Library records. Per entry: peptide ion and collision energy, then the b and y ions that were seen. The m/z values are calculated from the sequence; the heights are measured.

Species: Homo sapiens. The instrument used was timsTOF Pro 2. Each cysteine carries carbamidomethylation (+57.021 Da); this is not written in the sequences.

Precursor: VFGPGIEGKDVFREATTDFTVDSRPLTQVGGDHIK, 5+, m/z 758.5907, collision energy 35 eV
• 247.1441 <37> = b2
• 304.1656 <39> = b3
• 397.2558 <19> = y3
• 458.2398 <31> = b5
• 569.3042 <25> = y5
• 571.3239 <5> = b6
• 626.3256 <86> = y6
• 704.3888 <58> = y13++
• 725.3940 <54> = y7
• 761.9023 <42> = y14++
• 811.4365 <45> = y15++
• 853.4526 <35> = y8
• 861.9603 <100> = y16++
• 885.4829 <32> = b9
• 935.4945 <38> = y17++
• 960.4785 <45> = b18++
• 1000.5098 <11> = b10
• 1034.0127 <64> = b19++
• 1043.5319 <35> = y19++
• 1084.5366 <42> = b20++
• 1134.0708 <29> = b21++
• 1191.5842 <39> = b22++

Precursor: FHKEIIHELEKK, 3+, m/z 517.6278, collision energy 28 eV
• 275.2078 <33> = y2
• 285.1346 <49> = b2
• 328.1818 <71> = b5++
• 392.2216 <100> = y6++
• 404.2504 <46> = y3
• 413.2296 <51> = b3
• 448.7636 <51> = y7++
• 453.2532 <83> = b7++
• 517.3344 <56> = y4
• 542.2722 <38> = b4
• 574.3166 <36> = b9++
• 633.8745 <60> = y10++
• 646.3770 <47> = y5
• 702.4039 <60> = y11++
• 783.4359 <33> = y6
• 905.4992 <20> = b7
• 1009.6041 <26> = y8
• 1138.6466 <12> = y9
• 1147.6259 <26> = b9

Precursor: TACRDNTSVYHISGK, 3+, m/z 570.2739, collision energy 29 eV
• 291.1663 <43> = y3
• 404.2504 <56> = y4
• 496.2640 <60> = y9++
• 541.3093 <56> = y5
• 653.2856 <81> = b11++
• 704.3726 <100> = y6
• 709.8277 <60> = b12++
• 718.2937 <36> = b6
• 753.3437 <57> = b13++
• 768.8648 <58> = y13++
• 781.8544 <50> = b14++
• 803.4410 <54> = y7
• 804.3834 <52> = y14++
• 890.4730 <50> = y8
• 906.3734 <49> = b8
• 991.5208 <30> = y9
• 1005.4418 <32> = b9
• 1168.5051 <17> = b10